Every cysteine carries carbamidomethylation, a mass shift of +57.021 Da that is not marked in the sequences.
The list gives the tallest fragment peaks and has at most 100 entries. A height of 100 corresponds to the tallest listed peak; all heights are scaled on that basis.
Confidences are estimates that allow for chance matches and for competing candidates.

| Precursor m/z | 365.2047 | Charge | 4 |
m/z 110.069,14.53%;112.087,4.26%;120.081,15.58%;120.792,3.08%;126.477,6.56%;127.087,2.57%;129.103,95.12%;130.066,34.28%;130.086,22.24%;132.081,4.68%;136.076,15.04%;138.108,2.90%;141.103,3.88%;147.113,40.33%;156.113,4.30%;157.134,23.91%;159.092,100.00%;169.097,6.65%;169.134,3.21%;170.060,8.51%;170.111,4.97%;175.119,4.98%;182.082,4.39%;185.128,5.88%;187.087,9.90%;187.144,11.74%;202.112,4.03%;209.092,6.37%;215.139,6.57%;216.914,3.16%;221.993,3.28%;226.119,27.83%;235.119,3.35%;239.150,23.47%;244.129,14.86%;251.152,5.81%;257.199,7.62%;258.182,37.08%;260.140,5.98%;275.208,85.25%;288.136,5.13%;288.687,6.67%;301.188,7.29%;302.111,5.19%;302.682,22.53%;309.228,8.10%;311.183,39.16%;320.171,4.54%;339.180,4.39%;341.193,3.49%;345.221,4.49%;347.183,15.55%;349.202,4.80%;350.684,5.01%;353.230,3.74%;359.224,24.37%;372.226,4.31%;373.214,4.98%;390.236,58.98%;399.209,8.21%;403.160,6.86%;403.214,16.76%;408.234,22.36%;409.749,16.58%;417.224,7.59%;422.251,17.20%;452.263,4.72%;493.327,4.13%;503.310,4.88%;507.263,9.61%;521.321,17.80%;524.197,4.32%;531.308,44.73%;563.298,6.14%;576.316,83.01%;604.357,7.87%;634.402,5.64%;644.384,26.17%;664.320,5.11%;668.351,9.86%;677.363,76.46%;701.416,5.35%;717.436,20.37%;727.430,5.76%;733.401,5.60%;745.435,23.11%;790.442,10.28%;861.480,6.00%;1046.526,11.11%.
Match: M(+15.99)VRPPALTWDKK
P(correct): 99%
Elemental formula: C66H108N18O17S
Backbone bonds with an ion: 8 of 11
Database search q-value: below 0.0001
Species: Sordaria macrospora
Observed mass: 1456.790 Da
What each peak is: imm. R-NH3 (112.087); y1-H2O (129.103); y1-NH3 (130.086); y2^2+ (138.108); PA-CO internal (141.103); y1 (147.113); AL-CO internal (157.134); imm. W (159.092); PA internal (169.097); AL internal (185.128); LT-CO internal (187.144); b3^2+ (202.112); LT internal (215.139); DK internal (244.129); y2-H2O (257.199); y2-NH3 (258.182); TW-CO internal (260.140); y2 (275.208); TW internal (288.136); y5^2+ (339.180); precursor-CH4SO^4+ (349.202); VRP internal (353.230); y3-H2O (372.226); y3-NH3 (373.214); y3 (390.236); TWD internal (403.160); b3 (403.214); RPPA internal (422.251); y4 (576.316); b6-CH4SO (604.357); b6 (668.351); y5 (677.363); y6 (790.442); y7 (861.480)

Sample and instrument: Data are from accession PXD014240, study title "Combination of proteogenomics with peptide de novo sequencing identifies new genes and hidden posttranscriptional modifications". Source species: Sordaria macrospora. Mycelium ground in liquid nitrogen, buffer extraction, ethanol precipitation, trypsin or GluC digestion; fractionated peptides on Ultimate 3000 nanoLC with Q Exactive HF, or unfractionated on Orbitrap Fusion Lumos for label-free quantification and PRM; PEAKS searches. Sample conditions: strain: R19027 (wild type); genotype: wild type; genome: PRJNA391581; material: mycelium; time: 7 days; medium: BMM liquid medium; method: trypsin digestion, pH 8. Digestion protease: trypsin.